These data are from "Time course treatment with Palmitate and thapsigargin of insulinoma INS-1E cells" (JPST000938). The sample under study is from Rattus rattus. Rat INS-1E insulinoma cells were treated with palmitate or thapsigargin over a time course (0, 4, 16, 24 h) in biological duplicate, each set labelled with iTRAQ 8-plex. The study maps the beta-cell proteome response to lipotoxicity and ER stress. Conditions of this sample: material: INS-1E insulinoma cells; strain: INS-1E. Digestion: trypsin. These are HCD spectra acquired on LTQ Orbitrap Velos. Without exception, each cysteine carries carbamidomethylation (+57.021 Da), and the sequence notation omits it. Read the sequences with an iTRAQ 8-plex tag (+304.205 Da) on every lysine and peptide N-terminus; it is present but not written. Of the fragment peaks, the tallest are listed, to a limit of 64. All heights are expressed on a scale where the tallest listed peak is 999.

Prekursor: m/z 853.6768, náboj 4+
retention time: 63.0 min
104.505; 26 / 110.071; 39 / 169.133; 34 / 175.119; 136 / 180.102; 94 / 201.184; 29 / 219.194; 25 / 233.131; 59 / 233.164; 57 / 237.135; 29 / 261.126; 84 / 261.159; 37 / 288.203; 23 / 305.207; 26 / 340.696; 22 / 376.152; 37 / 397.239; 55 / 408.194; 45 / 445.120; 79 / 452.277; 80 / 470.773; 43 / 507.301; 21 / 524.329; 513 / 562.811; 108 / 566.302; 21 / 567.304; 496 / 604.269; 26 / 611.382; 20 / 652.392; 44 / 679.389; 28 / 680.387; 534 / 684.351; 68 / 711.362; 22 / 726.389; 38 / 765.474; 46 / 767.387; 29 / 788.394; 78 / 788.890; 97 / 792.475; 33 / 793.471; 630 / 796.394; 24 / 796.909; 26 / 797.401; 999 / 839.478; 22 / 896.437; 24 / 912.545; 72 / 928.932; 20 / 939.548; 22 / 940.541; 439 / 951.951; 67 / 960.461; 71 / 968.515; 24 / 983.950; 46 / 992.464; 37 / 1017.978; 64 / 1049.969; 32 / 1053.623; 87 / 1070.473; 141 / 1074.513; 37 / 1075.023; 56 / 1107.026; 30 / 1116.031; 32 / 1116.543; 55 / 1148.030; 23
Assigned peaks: y1 +R 175.119; y2 +L 288.203; y4 +HV 524.329; y6 +SD 726.389; y7 +I 839.478; y8 +E 968.515; y9²⁺ +R 562.811; y11²⁺ +QD 684.351; y13²⁺ +PE 797.401; y16²⁺ +QM[+15.9949]D 992.464; y17²⁺ +D 1049.969; b1 +F 452.277; b2 +D 567.304; b3 +L 680.387; b4 +L 793.471; b5 +F 940.541; b6 +I 1053.623; y4-NH3 507.301; y13-H2O²⁺ 788.394; y13-NH3²⁺ 788.890; y16-CH4SO²⁺ 960.461; y16-NH3²⁺ 983.950; y17-CH4SO²⁺ 1017.978; a3 652.392; a4 765.474; a5 912.545; internal IM[+15.9949]-CO 233.131; internal LF-CO 233.164; internal HV 237.135; internal IM[+15.9949] 261.126; internal LF 261.159; internal M[+15.9949]LD 376.152; internal FIM[+15.9949] 408.194; immonium H 110.071; whole tag 305.207
Top hit: FDLLFIM[+15.9949]LDQM[+15.9949]DPEQDREISDHVLR - confident
Mods: oxidation on M7 and oxidation on M11; Precursor error: -0.4 ppm; Cleavages seen: 17 of 24; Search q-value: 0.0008; Observed mass: 3410.678 Da